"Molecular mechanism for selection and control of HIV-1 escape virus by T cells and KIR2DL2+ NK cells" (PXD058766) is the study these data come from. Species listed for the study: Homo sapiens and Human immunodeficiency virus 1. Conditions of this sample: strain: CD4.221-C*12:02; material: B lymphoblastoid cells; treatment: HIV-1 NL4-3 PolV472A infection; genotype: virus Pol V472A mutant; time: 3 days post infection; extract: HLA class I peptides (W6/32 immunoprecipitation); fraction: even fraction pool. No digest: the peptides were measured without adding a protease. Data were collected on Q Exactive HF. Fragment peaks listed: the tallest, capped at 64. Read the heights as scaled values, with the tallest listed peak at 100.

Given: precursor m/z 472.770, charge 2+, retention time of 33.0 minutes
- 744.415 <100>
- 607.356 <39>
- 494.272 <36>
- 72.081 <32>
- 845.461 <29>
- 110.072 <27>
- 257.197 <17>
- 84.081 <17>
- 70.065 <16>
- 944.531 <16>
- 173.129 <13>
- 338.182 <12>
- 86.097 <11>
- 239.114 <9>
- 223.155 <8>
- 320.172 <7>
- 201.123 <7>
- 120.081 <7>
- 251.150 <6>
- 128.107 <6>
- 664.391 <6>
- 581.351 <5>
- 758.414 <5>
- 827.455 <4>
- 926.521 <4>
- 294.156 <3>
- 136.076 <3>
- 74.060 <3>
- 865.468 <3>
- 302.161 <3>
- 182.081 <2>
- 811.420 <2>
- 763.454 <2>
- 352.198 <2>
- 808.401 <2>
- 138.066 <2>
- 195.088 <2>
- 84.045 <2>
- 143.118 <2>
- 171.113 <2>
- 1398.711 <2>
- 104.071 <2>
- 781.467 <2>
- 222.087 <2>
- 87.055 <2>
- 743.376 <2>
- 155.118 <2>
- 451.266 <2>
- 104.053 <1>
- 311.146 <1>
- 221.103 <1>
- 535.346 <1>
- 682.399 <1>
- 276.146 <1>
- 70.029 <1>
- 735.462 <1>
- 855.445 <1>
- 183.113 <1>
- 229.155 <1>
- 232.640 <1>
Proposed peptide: VTHIGRVY (near certain)
Chemical formula: C43H69N13O11
Theoretical neutral mass: 943.5240 Da
Explained intensity: 77%
Bonds covered: 6 of 7
Order not shown by the fragments: G5-R6
Marked peaks: 72.081 = imm(V), 74.060 = imm(T), 86.097 = imm(L/I), 110.072 = imm(H), 136.076 = imm(Y), 143.118 = internal IG-CO, 171.113 = internal IG, 173.129 = a2, 182.081 = y1, 183.113 = b2-H2O, 201.123 = b2, 221.103 = internal TH-H2O, 223.155 = internal HI-CO, 239.114 = internal TH, 251.150 = internal HI, 320.172 = b3-H2O, 338.182 = b3, 352.198 = internal THI, 451.266 = b4, 494.272 = y4, 607.356 = y5, 664.391 = b6, 735.462 = a7, 744.415 = y6, 763.454 = b7, 827.455 = y7-H2O, 845.461 = y7, 944.531 = p